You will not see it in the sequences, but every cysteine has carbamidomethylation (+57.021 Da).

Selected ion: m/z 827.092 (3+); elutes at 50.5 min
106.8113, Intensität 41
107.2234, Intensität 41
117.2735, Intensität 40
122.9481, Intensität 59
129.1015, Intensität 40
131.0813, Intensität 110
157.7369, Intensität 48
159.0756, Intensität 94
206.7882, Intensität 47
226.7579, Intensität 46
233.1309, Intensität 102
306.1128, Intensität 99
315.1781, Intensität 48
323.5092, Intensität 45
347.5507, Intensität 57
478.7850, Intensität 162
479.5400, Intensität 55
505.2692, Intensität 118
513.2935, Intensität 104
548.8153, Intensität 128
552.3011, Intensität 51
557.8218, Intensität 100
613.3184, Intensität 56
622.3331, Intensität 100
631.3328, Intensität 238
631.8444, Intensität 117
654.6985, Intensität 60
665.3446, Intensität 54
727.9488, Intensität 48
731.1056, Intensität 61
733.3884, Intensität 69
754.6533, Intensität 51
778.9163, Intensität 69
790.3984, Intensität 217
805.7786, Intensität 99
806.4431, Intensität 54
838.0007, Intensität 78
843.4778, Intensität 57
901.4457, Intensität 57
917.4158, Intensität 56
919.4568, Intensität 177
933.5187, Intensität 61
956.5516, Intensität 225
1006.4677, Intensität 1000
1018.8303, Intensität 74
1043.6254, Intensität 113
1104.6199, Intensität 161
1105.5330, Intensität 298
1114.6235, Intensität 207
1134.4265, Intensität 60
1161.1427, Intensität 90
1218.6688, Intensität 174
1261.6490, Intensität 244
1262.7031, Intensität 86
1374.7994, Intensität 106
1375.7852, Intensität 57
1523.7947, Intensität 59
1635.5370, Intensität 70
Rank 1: SANSTLRLLSAM(+15.99)LVSEGDLTEQK
Confidence in the match: strong
Other possibilities: none
Modifications: oxidation on M12 | Molecular formula: C103H179N29O39S | Cleavages seen: 9 of 22 | Taxon: Homo sapiens | Residues the ladder does not order: S1-A2, N3-L8, S10-A11, S15-E16, G17-L19, T20-K23
Peak annotations:
1006.4677  y9
1105.5330  y10
1261.6490  b12
631.3328  b12^2+
956.5516  b9
790.3984  y7
1114.6235  b11
478.7850  b9^2+
548.8153  b11-18^2+
505.2692  y4
131.0813  a2
513.2935  b10-18^2+
622.3331  b12-18^2+
557.8218  b11^2+
306.1128  int(SAM(+15.99))
159.0756  b2
843.4778  b8
129.1015  y1-18

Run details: This one is from Homo sapiens. The proteins were cleaved with trypsin. MS/MS fragmentation: HCD.